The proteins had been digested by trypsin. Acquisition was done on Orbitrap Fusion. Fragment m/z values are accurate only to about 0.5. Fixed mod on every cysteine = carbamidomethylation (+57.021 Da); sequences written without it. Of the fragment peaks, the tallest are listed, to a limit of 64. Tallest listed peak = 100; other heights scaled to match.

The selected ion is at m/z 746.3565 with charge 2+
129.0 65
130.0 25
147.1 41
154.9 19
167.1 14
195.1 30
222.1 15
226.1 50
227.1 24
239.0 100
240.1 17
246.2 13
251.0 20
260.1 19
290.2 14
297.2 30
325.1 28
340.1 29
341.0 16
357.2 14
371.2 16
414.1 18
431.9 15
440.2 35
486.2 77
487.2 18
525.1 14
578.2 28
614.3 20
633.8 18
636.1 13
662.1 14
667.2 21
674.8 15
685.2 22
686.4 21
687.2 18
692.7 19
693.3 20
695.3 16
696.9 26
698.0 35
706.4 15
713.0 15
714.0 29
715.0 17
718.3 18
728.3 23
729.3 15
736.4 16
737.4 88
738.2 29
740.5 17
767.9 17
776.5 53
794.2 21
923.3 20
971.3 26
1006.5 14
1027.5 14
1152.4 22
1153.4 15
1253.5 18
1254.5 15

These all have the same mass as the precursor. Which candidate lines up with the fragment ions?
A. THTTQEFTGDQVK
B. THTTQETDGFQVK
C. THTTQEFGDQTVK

Result: B, THTTQETDGFQVK. b and y ions matched: 9 for A, 13 for B and 9 for C.

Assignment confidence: 99%
Peak annotations: b(2)+ = 239.0, precursor-H2O++ = 737.4, b(9)++ = 486.2, y(1)-H2O+ = 129.0, y(1)+ = 147.1, b(3)+ = 340.1, y(5)+ = 578.2, b(9)+ = 971.3, y(10)+ = 1152.4, y(7)+ = 794.2, y(8)+ = 923.3, y(6)+ = 693.3, y(11)+ = 1253.5, y(10)+ 13C = 1153.4, y(11)+ 13C = 1254.5, y(2)+ = 246.2